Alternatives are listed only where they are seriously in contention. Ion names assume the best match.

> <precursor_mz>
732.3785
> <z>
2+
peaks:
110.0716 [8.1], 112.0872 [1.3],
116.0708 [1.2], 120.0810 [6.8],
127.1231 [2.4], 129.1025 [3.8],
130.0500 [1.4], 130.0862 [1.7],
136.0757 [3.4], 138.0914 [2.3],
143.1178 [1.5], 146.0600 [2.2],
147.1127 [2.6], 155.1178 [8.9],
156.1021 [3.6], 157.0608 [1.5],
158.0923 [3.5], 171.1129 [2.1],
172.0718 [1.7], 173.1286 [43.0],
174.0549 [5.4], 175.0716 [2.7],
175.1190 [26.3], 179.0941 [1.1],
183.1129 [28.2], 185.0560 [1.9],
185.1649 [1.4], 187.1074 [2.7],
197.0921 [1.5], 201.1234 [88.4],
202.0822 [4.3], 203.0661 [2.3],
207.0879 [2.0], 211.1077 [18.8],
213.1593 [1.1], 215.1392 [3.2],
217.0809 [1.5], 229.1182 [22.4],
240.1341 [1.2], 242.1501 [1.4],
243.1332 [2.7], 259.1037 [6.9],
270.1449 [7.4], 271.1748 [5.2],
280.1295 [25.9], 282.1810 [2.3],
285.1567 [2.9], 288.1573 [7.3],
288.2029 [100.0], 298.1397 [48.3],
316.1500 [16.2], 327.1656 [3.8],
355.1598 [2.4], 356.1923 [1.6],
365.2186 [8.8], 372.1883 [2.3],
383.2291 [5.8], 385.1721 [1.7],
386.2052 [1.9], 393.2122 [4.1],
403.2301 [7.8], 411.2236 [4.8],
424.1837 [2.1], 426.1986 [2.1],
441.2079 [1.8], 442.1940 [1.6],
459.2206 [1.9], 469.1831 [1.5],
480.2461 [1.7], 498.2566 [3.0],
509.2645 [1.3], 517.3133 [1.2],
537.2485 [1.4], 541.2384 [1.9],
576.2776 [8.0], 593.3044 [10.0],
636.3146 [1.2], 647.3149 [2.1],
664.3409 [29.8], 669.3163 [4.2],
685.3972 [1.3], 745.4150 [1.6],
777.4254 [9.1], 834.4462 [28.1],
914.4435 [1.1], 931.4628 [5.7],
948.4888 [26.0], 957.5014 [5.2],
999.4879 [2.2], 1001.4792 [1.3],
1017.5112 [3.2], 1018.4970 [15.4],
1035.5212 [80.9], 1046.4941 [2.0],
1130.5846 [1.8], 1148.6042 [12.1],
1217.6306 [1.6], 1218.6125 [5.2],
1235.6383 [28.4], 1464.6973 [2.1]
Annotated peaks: {"Imm-R-NH3": 112.0872, "GL-CO internal": 143.1178, "y1-NH3": 158.0923, "GL internal": 171.1129, "NG internal": 172.0718, "y1": 175.1190, "VS internal": 187.1074, "a2": 201.1234, "SN internal": 202.0822, "b2-H2O": 211.1077, "b2": 229.1182, "GLA internal": 242.1501, "SNG internal": 259.1037, "y2-NH3": 271.1748, "NGL internal": 285.1567, "a3": 288.1573, "y2": 288.2029, "b3-H2O": 298.1397, "b3": 316.1500, "NGLA internal": 356.1923, "ISNG internal": 372.1883, "y3-NH3": 386.2052, "y3": 403.2301, "b4-H2O": 411.2236, "b5-H2O": 498.2566, "y9-H2O^2+": 509.2645, "y4-NH3": 576.2776, "y4": 593.3044, "y5-NH3": 647.3149, "y5": 664.3409, "b7-H2O": 669.3163, "y6": 777.4254, "y7": 834.4462, "y8-NH3": 931.4628, "y8": 948.4888, "y9-H2O": 1017.5112, "y9-NH3": 1018.4970, "y9": 1035.5212, "y10-H2O": 1130.5846, "y10": 1148.6042, "y11-H2O": 1217.6306, "y11-NH3": 1218.6125, "y11": 1235.6383}
Peptide: EVSISNGLAW(kyn)DLR (confidence 90%)
Modified residues: oxidation to kynurenine on W10 | Elemental formula: C63H102N18O22 | Intensity explained: 73% | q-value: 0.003 | Measured neutral mass: 1462.742 Da

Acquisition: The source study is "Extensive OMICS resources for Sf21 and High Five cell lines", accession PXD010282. The study's record names Spodoptera frugiperda and Trichoplusia ni. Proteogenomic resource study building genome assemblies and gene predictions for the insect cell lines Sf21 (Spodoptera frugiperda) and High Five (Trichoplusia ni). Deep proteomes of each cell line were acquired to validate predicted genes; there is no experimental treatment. The sample: strain: Sf21; material: cells; extract: tryptic peptides, high pH reversed-phase prefractionated; method: MaxQuant Andromeda peak list, HCD FTMS. Protease used: trypsin. Where isotope peaks gave a fragment's charge, it was converted to its singly charged m/z.